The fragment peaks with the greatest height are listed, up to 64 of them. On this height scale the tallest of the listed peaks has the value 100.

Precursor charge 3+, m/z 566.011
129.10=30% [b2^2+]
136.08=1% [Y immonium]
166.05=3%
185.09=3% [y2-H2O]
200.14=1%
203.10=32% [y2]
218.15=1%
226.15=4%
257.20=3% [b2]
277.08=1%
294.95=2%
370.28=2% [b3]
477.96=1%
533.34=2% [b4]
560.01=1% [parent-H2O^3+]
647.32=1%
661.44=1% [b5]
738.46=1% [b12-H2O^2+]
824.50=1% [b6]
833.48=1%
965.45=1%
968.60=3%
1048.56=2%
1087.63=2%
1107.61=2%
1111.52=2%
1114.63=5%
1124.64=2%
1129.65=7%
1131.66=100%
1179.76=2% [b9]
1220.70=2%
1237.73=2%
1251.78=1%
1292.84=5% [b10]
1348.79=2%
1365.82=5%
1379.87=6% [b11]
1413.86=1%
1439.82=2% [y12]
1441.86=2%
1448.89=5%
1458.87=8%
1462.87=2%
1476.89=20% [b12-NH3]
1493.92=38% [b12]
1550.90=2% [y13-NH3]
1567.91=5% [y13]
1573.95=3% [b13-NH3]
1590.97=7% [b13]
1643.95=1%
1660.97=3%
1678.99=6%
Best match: KKIYKYKKVLSNPS
Assignment confidence: 99%
Formula: C80H134N20O20 | Theoretical neutral mass: 1695.0083 Da | Matched intensity: 48% | Cleavages seen: 11 of 13 | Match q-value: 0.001 | Protein match: C-Maf-inducing protein (CMIP, Q8IY22) | Position in protein: 160-173 | Taxon: Homo sapiens | Measured neutral mass: 1695.011 Da | Residues whose order the peaks leave open: K7-V9

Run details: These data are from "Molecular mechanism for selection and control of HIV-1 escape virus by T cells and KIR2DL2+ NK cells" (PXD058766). Organisms in this study: Homo sapiens and Human immunodeficiency virus 1. HLA class I-peptide complexes immunoprecipitated with W6/32 from infected cells, acid-eluted, RP-HPLC pre-fractionated into odd/even pools; nanoLC C18 60 min gradient, Q Exactive HF-X DDA, HCD. Recorded for this sample: strain: CD4.221-C*12:02; material: B lymphoblastoid cells; treatment: HIV-1 NL4-3 infection; genotype: virus wild type; time: 3 days post infection; extract: HLA class I peptides (W6/32 immunoprecipitation); fraction: odd fraction pool. These peptides were analyzed without prior protease digestion.